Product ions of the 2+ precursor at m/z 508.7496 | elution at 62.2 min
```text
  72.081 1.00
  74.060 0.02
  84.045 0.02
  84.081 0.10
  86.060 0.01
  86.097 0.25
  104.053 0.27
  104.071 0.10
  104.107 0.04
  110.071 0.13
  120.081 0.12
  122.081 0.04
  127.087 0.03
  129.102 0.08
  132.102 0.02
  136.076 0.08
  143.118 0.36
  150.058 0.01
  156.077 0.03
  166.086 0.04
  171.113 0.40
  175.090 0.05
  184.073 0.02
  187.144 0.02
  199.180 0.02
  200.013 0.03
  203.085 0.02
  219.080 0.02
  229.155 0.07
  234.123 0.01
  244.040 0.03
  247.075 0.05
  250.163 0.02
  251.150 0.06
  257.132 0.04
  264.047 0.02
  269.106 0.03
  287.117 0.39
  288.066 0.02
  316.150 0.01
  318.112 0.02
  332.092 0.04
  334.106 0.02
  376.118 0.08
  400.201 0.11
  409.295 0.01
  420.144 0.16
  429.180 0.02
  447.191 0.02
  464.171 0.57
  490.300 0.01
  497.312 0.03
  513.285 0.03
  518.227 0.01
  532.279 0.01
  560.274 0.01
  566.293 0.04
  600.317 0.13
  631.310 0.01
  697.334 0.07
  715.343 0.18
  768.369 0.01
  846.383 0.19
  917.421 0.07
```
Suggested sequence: VAMDSIIHM
Estimated confidence: confident
Theoretical neutral mass: 1015.4831 Da
Matched intensity: 65%
Bond coverage: 8 of 8
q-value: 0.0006
Observed mass: 1015.485 Da
Residues whose order the peaks leave open: none
Annotation: y1 (150.058), y2 (287.117), y3 (400.201), y4 (513.285), y5 (600.317), y6 (715.343), y7 (846.383), y8 (917.421), b2 (171.113), y2-18 (269.106), y6-18 (697.334), a2 (143.118), internal AM-28 (175.090), internal AM (203.085), internal MD-28 (219.080), internal MD (247.075), internal IH (251.150), internal DSI (316.150), internal AMD (318.112), internal MDS (334.106), internal MDSI (447.191), imm V (72.081), imm L/I (86.097), imm M (104.053), imm H (110.071)

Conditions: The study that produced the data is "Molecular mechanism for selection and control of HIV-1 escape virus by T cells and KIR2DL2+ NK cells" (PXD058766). Species in the dataset: Homo sapiens and Human immunodeficiency virus 1. Recorded for this sample: strain: CD4.221-C*12:02; material: B lymphoblastoid cells; treatment: HIV-1 NL4-3 PolV472A infection; genotype: virus Pol V472A mutant; time: 3 days post infection; extract: HLA class I peptides (W6/32 immunoprecipitation); fraction: odd fraction pool. Proteolytic digestion was not part of the sample preparation. What were the spectra measured on? Q Exactive HF.